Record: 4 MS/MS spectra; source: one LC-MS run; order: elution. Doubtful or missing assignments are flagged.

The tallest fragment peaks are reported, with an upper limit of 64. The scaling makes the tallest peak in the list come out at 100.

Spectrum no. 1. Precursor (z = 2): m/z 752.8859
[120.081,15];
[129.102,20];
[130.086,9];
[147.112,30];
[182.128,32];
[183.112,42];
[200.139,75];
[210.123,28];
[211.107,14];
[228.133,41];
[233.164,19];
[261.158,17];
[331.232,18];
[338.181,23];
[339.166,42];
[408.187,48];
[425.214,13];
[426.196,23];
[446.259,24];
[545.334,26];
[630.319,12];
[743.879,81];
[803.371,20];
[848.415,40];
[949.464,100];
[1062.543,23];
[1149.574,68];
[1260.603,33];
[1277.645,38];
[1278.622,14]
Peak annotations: y1-H2O 129.102, y1-NH3 130.086, y1 147.112, a2 200.139, b2-H2O 210.123, b2-NH3 211.107, b2 228.133, y3 331.232, b3-H2O 338.181, b3-NH3 339.166, b4-H2O 425.214, b4-NH3 426.196, y4 446.259, y5 545.334, y11-H2O 2+ 630.319, precursor-H2O 2+ 743.879, y7 848.415, y8 949.464, y9 1062.543, y10 1149.574, y11-NH3 1260.603, y11 1277.645
Assignment: QVQSLTC[Carbamidomethyl]E[Methyl]VDALK
P(correct): 90%
Bond coverage: 9 of 12

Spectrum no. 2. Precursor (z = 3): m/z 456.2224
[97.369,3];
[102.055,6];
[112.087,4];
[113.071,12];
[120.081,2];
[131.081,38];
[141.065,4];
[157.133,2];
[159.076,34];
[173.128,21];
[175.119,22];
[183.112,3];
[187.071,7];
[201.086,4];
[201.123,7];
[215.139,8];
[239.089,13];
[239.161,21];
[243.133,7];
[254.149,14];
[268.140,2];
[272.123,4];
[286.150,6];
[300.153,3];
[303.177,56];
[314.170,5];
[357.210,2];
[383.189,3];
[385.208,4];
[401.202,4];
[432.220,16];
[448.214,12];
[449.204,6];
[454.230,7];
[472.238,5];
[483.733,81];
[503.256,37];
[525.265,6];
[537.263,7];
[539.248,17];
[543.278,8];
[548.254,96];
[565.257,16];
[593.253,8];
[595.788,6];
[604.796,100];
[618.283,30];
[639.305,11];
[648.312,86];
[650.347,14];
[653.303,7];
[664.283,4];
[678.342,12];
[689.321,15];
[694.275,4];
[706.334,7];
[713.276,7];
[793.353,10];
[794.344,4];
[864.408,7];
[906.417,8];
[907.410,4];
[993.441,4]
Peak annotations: none made
Assignment: unidentified

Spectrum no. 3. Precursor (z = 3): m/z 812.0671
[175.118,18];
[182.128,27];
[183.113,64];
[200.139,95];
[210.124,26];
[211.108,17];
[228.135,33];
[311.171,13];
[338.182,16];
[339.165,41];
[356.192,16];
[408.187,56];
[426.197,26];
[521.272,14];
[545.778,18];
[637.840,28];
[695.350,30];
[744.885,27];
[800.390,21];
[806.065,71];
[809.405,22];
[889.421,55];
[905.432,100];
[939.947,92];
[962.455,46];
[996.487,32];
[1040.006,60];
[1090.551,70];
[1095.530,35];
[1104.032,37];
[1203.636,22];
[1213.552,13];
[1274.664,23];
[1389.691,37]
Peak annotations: y1 175.118, a2 200.139, b2-H2O 210.124, b2-NH3 211.108, b2 228.135, b3-H2O 338.182, b3-NH3 339.165, b3 356.192, b4-NH3 426.197, y9 2+ 545.778, y11 2+ 637.840, y12 2+ 695.350, y13 2+ 744.885, precursor-H2O 3+ 806.065, y14 2+ 809.405, y15 2+ 889.421, y7 905.432, y16 2+ 939.947, y8 962.455, y17 2+ 996.487, y18 2+ 1040.006, y9 1090.551, y19-NH3 2+ 1095.530, y19 2+ 1104.032, y10 1203.636, b11-H2O 1213.552, y11 1274.664, y12 1389.691
Assignment: QVQSLTC[Carbamidomethyl]EVDALKGTNE[Carbamidomethyl]SLER
P(correct): 35%
Could also be: QVQSLTC[Carbamidomethyl]EVDALKGTNESLE[Carbamidomethyl]R (30%); QVQSLTC[Carbamidomethyl]EVDALK[Carbamidomethyl]GTNESLER (5%)
The site of the modification is ambiguous.

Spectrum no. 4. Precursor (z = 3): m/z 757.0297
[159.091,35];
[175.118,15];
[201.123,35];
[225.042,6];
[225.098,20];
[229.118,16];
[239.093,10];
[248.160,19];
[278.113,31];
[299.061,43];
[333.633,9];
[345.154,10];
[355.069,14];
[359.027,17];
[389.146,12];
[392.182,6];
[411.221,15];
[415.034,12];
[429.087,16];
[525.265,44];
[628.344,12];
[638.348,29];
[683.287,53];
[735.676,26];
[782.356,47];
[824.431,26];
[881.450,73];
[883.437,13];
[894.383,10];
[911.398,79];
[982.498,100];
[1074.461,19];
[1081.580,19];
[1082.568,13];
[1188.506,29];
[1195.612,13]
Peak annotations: imm W 159.091, VT internal 201.123, b2 225.098, VE internal 229.118, y2 248.160, YN internal 278.113, b6-NH3 2+ 333.633, TGW internal 345.154, VEY internal 392.182, y3 411.221, y4 525.265, y5 638.348, b6 683.287, b7 782.356, y6 824.431, y7 881.450, b8 911.398, y8 982.498, b9 1074.461, b10 1188.506, y10 1195.612
Assignment: SHGTNWVEYNVTGWLNYTK
P(correct): 99%
Bond coverage: 13 of 18

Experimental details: The sample material stems from Homo sapiens. Anti-Flag or GFP-Trap immunoprecipitation, Flag peptide elution, short SDS-PAGE stacking, in-gel trypsin digestion; nanoLC C18 50 cm, Q Exactive Plus, data-dependent acquisition, triplicate injections. Recorded for this sample: strain: MiaPaCa-2; material: cell lysate immunoprecipitate; genotype: Flag-NUPR1 overexpression; treatment: control (complete DMEM); time: 24 h; extract: anti-Flag immunoprecipitation. Proteins were cut into peptides with trypsin. Instrument used: Q Exactive Plus. Fragmentation used: HCD.